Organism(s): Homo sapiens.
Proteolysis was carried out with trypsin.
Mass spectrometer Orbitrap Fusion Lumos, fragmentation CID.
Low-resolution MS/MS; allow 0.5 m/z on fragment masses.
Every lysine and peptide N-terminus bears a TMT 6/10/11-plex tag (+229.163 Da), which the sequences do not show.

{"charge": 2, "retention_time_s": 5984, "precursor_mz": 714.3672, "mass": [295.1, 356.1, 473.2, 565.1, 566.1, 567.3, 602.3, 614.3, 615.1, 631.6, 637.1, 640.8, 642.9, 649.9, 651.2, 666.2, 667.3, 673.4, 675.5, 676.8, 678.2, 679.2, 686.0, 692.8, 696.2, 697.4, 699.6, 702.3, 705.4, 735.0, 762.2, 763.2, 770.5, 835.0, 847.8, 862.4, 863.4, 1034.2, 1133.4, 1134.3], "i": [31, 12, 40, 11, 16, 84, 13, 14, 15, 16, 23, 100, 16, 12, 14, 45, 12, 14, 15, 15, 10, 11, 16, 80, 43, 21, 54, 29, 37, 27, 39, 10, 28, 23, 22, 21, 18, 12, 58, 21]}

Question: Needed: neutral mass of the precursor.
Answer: It comes to 1426.720 Da, via (m/z − 1.00728) × 2.

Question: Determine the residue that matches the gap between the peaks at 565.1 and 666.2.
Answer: A gap of 101.1 fits threonine (T), residue mass 101.0.

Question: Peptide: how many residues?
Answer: It contains 11 residues.

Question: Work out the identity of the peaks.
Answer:
295.1 → y2+
566.1 → y5+
762.2 → y7+
565.1 → b3+
666.2 → b4+
862.4 → b6+
1034.2 → b8+
1133.4 → b9+
705.4 → prec-H2O++
667.3 → b4+ M+1
1134.3 → b9+ M+1

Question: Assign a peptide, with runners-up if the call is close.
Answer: TSFTPVGDVFE
Certainty: 0.99
Alternatives: n/a